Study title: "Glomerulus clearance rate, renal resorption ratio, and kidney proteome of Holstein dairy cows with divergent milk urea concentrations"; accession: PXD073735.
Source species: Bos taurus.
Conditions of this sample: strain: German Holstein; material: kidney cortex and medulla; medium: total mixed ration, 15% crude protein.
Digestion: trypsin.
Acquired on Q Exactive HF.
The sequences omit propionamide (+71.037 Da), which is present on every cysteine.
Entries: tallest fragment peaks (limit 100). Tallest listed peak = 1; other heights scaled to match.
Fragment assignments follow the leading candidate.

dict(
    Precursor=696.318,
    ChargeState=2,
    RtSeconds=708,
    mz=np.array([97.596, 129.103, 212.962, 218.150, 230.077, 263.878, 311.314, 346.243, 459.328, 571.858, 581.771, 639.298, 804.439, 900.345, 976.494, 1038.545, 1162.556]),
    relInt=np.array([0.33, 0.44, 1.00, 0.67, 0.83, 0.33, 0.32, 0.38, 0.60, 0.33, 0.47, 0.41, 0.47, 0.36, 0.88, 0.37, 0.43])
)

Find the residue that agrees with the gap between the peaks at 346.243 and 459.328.
It works out to 113.085, which fits leucine or isoleucine (L/I) (residue mass 113.084).

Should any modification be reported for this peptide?
None.

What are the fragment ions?
- 129.10: y1-H2O
- 218.15: y2
- 230.08: b2
- 346.24: y3
- 459.33: y4
- 639.30: y12(2+)
- 804.44: y7
- 976.49: y9
- 1162.56: y11

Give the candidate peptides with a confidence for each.
NDGEGDSEEIKAK
Match probability: 0.99

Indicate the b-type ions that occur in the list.
b2.

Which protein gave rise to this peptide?
CAAX prenyl protease (ZMPSTE24, E1BMF2), residues 302 to 314.

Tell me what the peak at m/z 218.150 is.
You are looking at y2 at m/z 218.150, which corresponds to the last 2 residues (AK), charge 1+.

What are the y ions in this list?
y2, y3, y4, y7, y9, y11 and y12.